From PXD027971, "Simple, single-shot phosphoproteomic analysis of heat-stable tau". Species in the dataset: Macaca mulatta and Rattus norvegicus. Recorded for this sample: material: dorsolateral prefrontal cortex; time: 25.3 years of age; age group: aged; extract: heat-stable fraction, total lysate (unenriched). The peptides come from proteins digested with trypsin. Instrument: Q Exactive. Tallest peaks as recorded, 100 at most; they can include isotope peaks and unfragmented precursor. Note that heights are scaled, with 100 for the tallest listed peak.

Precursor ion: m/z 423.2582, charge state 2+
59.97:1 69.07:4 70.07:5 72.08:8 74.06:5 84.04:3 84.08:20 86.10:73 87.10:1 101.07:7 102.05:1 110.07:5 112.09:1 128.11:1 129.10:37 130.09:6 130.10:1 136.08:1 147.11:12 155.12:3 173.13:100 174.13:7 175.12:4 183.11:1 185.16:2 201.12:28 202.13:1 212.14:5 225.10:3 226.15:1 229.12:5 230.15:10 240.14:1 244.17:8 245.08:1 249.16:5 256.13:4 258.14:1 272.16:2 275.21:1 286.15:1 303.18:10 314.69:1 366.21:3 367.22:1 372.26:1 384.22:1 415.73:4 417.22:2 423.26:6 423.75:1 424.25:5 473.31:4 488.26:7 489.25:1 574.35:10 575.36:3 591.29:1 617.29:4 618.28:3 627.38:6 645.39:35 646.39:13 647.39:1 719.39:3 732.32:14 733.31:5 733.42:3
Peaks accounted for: y1 147.11, y2 244.17, y3 372.26, y4 473.31, y5 574.35, y6 645.39, b2 201.12, b3 272.16, y1-H2O 129.10, y1-NH3 130.09, y2-H2O 226.15, y6-H2O 627.38, b2-H2O 183.11, a1 74.06, a2 173.13, TK-H2O internal 212.14, TK internal 230.15, imm. P 70.07, imm. V 72.08, imm. K-NH3 84.08, y1-H2O isotope 130.10, a2 isotope 174.13, b2 isotope 202.13, y5 isotope 575.36, y6 isotope 646.39, y6 2nd isotope 647.39
Best candidate: TVATTKPK
Match confidence: high
PTMs: none
Calculated mass: 844.5018 Da
Share of listed intensity explained: 62%
Cleavages seen: 6 of 7
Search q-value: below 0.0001
Measured neutral mass: 844.502 Da
Probable co-eluting peptide: IDEANQR, 2+, precursor 423.21. Ions: y1 175.12, b2 229.12, y2 303.18, y3 417.22, y4 488.26, y5 617.29, y6 732.32